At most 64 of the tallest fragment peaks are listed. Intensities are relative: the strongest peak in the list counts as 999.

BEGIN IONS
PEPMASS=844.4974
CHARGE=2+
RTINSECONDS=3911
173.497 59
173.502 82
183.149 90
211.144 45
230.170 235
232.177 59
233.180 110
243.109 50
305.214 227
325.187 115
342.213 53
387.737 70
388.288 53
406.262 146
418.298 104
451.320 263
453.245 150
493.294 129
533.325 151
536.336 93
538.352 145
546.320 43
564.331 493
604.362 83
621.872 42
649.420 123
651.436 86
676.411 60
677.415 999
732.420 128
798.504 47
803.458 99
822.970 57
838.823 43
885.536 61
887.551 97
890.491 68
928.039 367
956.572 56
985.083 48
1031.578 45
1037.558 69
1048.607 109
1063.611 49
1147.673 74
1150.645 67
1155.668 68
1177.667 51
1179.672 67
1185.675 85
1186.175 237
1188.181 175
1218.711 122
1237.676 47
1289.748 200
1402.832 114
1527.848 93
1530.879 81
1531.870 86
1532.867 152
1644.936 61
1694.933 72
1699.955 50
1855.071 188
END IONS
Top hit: [+304.2071]-LDAQASFLSK[+304.2071] (99%)
Modified residues: a TMTpro tag on the N-terminus and a TMTpro tag on K10
Elemental formula: C64[13C]14H128N14[15N]4O22
Calculated monoisotopic mass: 1686.9802 Da
Intensity explained: 23%
Backbone bonds with an ion: 9 of 9
Taxon: Rattus norvegicus
Observed mass: 1686.980 Da
Residues whose order the peaks leave open: none
Assignments:
305.21 → intact tag
418.30 → b1
451.32 → y1
533.33 → b2
538.35 → y2
604.36 → b3
651.44 → y3
732.42 → b4
798.50 → y4
803.46 → b5
885.54 → y5
890.49 → b6
956.57 → y6
1037.56 → b7
1150.65 → b8
1155.67 → y8
1237.68 → b9

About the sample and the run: Sample source (organism): Rattus norvegicus. The sample: material: whole brain. Protease used: trypsin. Spectra were acquired by HCD fragmentation; the instrument was Orbitrap Fusion.